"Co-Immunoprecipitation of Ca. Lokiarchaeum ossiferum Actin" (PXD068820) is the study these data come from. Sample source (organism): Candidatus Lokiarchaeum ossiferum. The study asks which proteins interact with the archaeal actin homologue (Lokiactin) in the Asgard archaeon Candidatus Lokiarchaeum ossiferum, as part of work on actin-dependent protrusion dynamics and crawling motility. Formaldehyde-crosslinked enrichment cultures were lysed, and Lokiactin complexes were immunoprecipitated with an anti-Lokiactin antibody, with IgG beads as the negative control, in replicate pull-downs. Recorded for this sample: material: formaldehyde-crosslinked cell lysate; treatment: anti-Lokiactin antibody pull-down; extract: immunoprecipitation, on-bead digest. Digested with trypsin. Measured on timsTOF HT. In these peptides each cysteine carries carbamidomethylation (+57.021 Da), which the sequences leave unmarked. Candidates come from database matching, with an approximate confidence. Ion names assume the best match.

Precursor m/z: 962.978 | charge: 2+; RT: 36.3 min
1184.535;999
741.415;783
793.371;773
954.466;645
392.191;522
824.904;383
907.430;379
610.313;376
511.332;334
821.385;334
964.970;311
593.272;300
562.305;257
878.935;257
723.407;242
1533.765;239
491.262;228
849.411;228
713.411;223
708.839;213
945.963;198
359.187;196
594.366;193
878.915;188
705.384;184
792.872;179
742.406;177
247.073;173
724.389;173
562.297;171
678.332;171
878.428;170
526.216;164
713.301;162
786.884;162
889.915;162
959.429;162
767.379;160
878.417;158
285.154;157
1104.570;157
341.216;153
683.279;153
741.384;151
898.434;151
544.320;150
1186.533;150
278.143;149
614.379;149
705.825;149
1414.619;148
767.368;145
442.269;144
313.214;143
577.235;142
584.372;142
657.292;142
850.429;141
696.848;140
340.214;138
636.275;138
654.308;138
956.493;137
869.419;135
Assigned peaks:
285.154	int AVN
341.216	b4
392.191	y3
491.262	y4
511.332	b6
562.305	y5
594.366	b7-H2O
657.292	y12^2+
708.839	b15-H2O^2+
723.407	b8-H2O
741.415	b8
767.379	b16^2+
792.872	y15^2+
821.385	y8
849.411	y16^2+
869.419	y17-NH3^2+
889.915	b18^2+
954.466	precursor-NH3^2+
1104.570	b11
1184.535	y11
1414.619	y13
1533.765	b16
Plausible peptides: {"IGGIGITEPEHGSDAVNMK": 0.99}
Formula: C81H133N23O29S; Protein: Crotonobetainyl-CoA reductase (NEF87_003131, A0ABY6HW85); Protein positions: 148-166; Taxon: Candidatus Lokiarchaeum; Order not shown by the fragments: I1-G3, G5-I6, P9-H11, G12-D14, N17-M18